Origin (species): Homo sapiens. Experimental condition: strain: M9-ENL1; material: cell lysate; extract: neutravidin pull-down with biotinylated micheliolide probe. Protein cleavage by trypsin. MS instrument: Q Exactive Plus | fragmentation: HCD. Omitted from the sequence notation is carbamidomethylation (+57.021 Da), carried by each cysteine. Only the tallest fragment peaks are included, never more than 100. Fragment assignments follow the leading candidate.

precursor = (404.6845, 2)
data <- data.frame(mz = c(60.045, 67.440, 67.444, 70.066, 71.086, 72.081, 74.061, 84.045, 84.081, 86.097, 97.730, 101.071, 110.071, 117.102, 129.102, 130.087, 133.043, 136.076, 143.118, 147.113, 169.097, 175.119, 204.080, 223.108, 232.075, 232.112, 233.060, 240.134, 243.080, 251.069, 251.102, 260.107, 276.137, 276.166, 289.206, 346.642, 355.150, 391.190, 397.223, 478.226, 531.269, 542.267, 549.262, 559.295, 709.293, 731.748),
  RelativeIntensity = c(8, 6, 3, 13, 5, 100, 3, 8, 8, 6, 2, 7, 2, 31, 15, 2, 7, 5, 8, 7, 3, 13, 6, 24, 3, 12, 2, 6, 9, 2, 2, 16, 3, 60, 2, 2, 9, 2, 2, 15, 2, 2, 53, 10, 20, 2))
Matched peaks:
- 175.119: y1 +R
- 276.166: y2 +T
- 391.190: y3 +D
- 478.226: y4 +S
- 549.262: y5 +A
- 709.293: y6 +C
- 355.150: y6^2+
- 260.107: b2 +VC
- 232.112: a2
- 204.080: int CA-CO
- 232.075: int CA
- 60.045: imm(S)
- 72.081: imm(V)
- 74.061: imm(T)
- 133.043: imm(C(cam))
Rank 1: VCASDTR [0.99]
Modifications: only the fixed ones
Molecular formula: C30H53N11O13S
Calculated monoisotopic mass: 807.3545 Da
Error: -0.1 ppm
Matched intensity: 62%
Bonds covered: 6 of 6
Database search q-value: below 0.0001
From protein: PCI domain-containing protein 2 (PCID2, Q5JVF3)
Observed mass: 807.354 Da